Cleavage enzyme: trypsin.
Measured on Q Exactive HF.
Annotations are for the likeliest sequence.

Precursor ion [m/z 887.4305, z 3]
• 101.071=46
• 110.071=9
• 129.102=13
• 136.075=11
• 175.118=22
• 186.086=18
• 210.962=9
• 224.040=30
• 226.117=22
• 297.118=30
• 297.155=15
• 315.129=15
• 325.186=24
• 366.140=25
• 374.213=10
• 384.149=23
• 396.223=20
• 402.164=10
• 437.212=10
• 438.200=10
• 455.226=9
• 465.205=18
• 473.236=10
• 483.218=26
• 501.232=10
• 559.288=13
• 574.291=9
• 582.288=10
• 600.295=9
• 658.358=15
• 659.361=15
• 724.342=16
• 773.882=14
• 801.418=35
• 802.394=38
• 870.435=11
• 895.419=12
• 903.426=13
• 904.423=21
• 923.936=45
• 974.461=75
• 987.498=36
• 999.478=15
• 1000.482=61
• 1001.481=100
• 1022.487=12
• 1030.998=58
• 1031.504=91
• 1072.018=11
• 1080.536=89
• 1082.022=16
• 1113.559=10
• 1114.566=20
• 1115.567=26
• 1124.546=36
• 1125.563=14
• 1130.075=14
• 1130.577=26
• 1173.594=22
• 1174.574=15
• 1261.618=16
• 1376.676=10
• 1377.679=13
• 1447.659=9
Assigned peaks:
175.118  y1
374.213  y3
574.291  y5
801.418  y8
987.498  y9
1124.546  y10
1261.618  y11
1447.659  y13
724.342  y13 2+
773.882  y14 2+
802.394  y15 2+
895.419  y16 2+
923.936  y17 2+
974.461  y18 2+
1030.998  y19 2+
1080.536  y20 2+
1130.075  y21 2+
1173.594  y22 2+
315.129  b3
402.164  b4
501.232  b5
600.295  b6
1114.566  b11
1022.487  y19-NH3 2+
1072.018  y20-NH3 2+
297.118  b3-H2O
384.149  b4-H2O
483.218  b5-H2O
582.288  b6-H2O
473.236  a5
186.086  internal GQ
101.071  imm. Q
110.071  imm. H
1031.504  y19 2+ isotope
1115.567  b11 isotope
1130.577  y21 2+ isotope
Proposed peptide: EGQSVVLTGWGVGEHHWGGLAEQAR
P(correct): 90%
Modified residues: none
Error: -7.3 ppm
Matched intensity: 63%
Cleavages seen: 17 of 24
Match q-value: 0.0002
Observed mass: 2659.270 Da
Order not fixed by the main ion series: E1-Q3, G13-E14, G18-L20, A21-E22, Q23-A24